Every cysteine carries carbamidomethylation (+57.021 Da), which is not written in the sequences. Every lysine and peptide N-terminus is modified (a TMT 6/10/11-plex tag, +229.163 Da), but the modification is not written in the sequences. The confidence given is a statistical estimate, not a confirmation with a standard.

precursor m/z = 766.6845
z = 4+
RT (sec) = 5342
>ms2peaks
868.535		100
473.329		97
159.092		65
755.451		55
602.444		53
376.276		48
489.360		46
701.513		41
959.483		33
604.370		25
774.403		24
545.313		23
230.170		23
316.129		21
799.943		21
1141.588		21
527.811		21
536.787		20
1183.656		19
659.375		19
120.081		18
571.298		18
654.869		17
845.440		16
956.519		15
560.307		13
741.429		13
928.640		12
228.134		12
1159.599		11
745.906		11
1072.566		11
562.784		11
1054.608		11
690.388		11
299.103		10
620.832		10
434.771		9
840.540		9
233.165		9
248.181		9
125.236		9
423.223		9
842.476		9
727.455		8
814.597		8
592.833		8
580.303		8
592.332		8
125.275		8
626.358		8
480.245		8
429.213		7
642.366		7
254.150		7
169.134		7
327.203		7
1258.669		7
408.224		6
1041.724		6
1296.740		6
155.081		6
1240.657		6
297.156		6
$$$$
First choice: VSEPLLWELFLQAGPVVNTHMPK (secure)
Modifications: only the fixed ones; Matched intensity: 53%; Organism: Gadus morhua; Residues whose order the peaks leave open: V1-E3, F10-Q12, P15-V17
Peaks accounted for: 868.535 is b6 | 473.329 is y2 | 159.092 is Imm-W | 755.451 is b5 | 376.276 is y1 | 604.370 is y3 | 545.313 is b3 | 230.170 is cleaved tag | 316.129 is int(WE) | 1183.656 is b8 | 120.081 is Imm-F | 654.869 is y10^2 | 956.519 is y6 | 741.429 is y4 | 745.906 is y12-17^2 | 1054.608 is b7 | 690.388 is y11^2 | 840.540 is a6 | 842.476 is y5 | 727.455 is a5 | 626.358 is y9^2 | 429.213 is int(LWE) | 642.366 is b4 | 254.150 is int(GPV) | 1296.740 is b9 | 155.081 is int(GP)

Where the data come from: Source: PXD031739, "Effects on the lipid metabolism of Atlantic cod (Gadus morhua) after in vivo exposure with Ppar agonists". The sample derives from Gadus morhua. Juvenile male Atlantic cod were injected with the Ppar agonists WY-14,643 or GW501516 at low and high dose, or with solvent control. Liver proteomics with TMT 10-plex labelling was used to study effects on lipid metabolism. Recorded for this sample: material: liver. Digestion: trypsin. Tandem mass spectra were obtained on Q Exactive by means of HCD fragmentation.